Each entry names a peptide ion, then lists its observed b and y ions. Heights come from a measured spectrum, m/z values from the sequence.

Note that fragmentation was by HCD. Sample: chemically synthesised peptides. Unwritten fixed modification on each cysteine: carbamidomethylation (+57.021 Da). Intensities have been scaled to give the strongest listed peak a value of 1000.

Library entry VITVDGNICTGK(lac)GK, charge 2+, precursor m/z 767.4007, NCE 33
147.113:1000 (y1) / 213.160:594 (b2) / 314.207:292 (b3) / 461.272:368 (y4) / 528.303:463 (b5) / 562.320:234 (y5) / 1220.594:366 (y11)

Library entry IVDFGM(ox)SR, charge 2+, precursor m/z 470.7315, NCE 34
175.119:671 (y1) / 213.160:243 (b2) / 262.151:72 (y2) / 307.142:18 (y5++) / 328.187:108 (b3) / 409.186:20 (y3) / 466.208:227 (y4) / 613.276:469 (y5)
679.312:13 (b6) / 728.303:1000 (y6) / 827.372:256 (y7)

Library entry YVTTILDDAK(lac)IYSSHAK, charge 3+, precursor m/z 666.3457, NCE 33
147.113:299 (y1) / 218.150:86 (y2) / 263.139:394 (b2) / 355.209:87 (y3) / 364.187:53 (b3) / 442.241:141 (y4) / 503.272:35 (y8++) / 529.273:372 (y5)
538.790:27 (y9++) / 596.304:41 (y10++) / 653.817:453 (y11++) / 692.336:663 (y6) / 710.359:130 (y12++) / 766.901:53 (y13++) / 805.420:532 (y7) / 806.429:196 (b7)
992.494:28 (b9) / 1005.536:239 (y8) / 1076.573:152 (y9) / 1191.600:185 (y10) / 1192.610:118 (b10) / 1306.627:1000 (y11) / 1419.711:286 (y12) / 1532.796:56 (y13)

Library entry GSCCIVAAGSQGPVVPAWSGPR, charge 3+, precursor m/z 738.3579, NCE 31
145.061:35 (b2) / 165.100:14 (y3++) / 175.119:125 (y1) / 272.172:64 (y2) / 305.091:32 (b3) / 329.193:57 (y3) / 385.701:121 (y7++) / 416.225:78 (y4)
435.235:46 (y8++) / 465.122:70 (b4) / 578.206:54 (b5) / 602.305:82 (y5) / 669.352:23 (y13++) / 673.342:95 (y6) / 677.275:78 (b6) / 697.862:8 (y14++)
733.381:30 (y15++) / 748.312:19 (b7) / 770.394:1000 (y7) / 818.434:35 (y17++) / 819.349:37 (b8) / 869.463:126 (y8) / 963.402:4 (b10) / 968.531:51 (y9)
1091.461:10 (b11) / 1122.605:213 (y11) / 1148.482:17 (b12) / 1250.664:17 (y12) / 1337.696:2 (y13) / 1344.604:2 (b14) / 1394.718:2 (y14) / 1465.755:2 (y15)

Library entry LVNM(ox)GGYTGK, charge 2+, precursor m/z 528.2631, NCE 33
147.113:283 (y1) / 204.134:364 (y2) / 213.160:502 (b2) / 582.288:769 (y6) / 843.367:1000 (y8)

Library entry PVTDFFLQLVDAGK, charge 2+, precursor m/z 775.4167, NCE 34
147.113:149 (y1) / 197.128:1000 (b2) / 204.134:356 (y2) / 275.171:587 (y3) / 298.176:323 (b3) / 390.198:648 (y4) / 413.203:683 (b4) / 489.267:405 (y5)
560.271:177 (b5) / 569.319:38 (y10++) / 602.351:424 (y6) / 707.340:182 (b6) / 730.409:286 (y7) / 820.424:77 (b7) / 843.493:424 (y8) / 948.483:109 (b8)
990.562:344 (y9) / 1061.567:54 (b9) / 1137.630:247 (y10) / 1252.657:196 (y11) / 1353.705:522 (y12) / 1452.773:102 (y13)

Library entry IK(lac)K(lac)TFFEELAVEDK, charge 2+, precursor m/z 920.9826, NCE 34
147.113:994 (y1) / 262.140:1000 (y2) / 314.207:480 (b2) / 391.182:342 (y3) / 490.251:111 (y4) / 514.324:134 (b3) / 561.288:570 (y5) / 674.372:131 (y6)
1038.551:199 (b7) / 1226.594:154 (y10) / 1527.758:208 (y12)

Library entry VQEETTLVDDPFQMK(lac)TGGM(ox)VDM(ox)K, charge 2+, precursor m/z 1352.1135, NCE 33
147.113:591 (y1) / 228.134:1000 (b2) / 294.148:848 (y2) / 409.175:572 (y3) / 769.322:724 (y7) / 1573.706:873 (y13)

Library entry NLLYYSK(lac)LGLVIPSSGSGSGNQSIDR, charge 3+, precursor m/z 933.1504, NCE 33
175.119:414 (y1) / 228.134:381 (b2) / 341.218:169 (b3) / 477.750:81 (b7++) / 539.250:96 (y11++) / 674.808:230 (y14++) / 876.417:124 (y8) / 1077.492:146 (y11)
1124.599:149 (b9) / 1164.524:203 (y12) / 1198.111:109 (b23++) / 1251.556:166 (y13) / 1348.609:1000 (y14) / 1461.693:130 (y15)

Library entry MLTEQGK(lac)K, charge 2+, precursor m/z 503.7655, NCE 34
147.113:117 (y1) / 245.132:203 (b2) / 346.180:54 (b3) / 347.229:106 (y2) / 381.703:27 (y6++) / 404.250:249 (y3) / 532.309:199 (y4) / 661.352:224 (y5)
762.399:1000 (y6) / 875.483:252 (y7)

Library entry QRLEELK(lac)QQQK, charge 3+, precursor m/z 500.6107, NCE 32
147.113:1000 (y1) / 199.629:42 (b3++) / 264.150:33 (b4++) / 266.148:95 (y4++) / 275.171:117 (y2) / 285.167:275 (b2) / 366.206:119 (y5++) / 385.214:406 (b6++)
398.251:52 (b3) / 403.230:437 (y3) / 422.748:75 (y6++) / 485.272:134 (b7++) / 527.294:348 (b4) / 531.289:485 (y4) / 613.330:27 (b9++) / 656.336:990 (b5)
677.360:10 (b10++) / 731.405:834 (y5) / 769.420:414 (b6) / 844.489:95 (y6) / 969.536:73 (b7) / 973.531:10 (y7) / 1097.595:54 (b8) / 1102.574:34 (y8)
1225.654:25 (b9)